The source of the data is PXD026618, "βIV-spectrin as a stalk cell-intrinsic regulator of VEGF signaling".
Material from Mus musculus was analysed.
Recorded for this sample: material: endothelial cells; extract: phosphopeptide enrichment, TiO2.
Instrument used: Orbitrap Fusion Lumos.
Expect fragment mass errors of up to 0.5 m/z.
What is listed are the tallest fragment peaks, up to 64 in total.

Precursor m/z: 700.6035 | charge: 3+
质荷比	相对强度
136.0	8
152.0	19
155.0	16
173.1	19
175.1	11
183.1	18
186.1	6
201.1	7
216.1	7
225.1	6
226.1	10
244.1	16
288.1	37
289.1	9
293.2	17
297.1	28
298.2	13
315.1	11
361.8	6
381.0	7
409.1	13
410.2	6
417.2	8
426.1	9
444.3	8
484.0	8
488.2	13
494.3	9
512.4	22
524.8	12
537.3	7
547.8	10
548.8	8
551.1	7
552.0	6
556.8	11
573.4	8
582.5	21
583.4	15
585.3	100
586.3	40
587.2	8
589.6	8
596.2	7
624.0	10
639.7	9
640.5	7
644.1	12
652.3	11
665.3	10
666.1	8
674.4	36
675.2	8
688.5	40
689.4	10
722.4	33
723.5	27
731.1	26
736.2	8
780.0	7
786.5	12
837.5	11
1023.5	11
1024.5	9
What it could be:
1) EANELS[+79.9663]DS[+79.9663]AGEDHPAELR	0.99
Molecular formula: C78H124N24O40P2; Monoisotopic mass: 2098.7882 Da; Error: +0.2 ppm; Share of listed intensity explained: 53%; Observed mass: 2098.789 Da; Residues the ladder does not order: E1-A2, E4-S6, D7-S8, G10-E11
Fragment matches:
173.1 → a2
175.1 → y1
183.1 → b2-H2O
201.1 → b2
288.1 → y2
293.2 → y5++
297.1 → b3-H2O
315.1 → b3
361.8 → y6++
417.2 → y3
426.1 → b4-H2O
488.2 → y4
512.4 → y9++
547.8 → y10++
582.5 → y11-H3PO4++
585.3 → y5
586.3 → y5 isotope
639.7 → y12-H3PO4++
688.5 → y12++
722.4 → y6
780.0 → y14-H3PO4++
837.5 → y7
1023.5 → y9
1024.5 → y9 isotope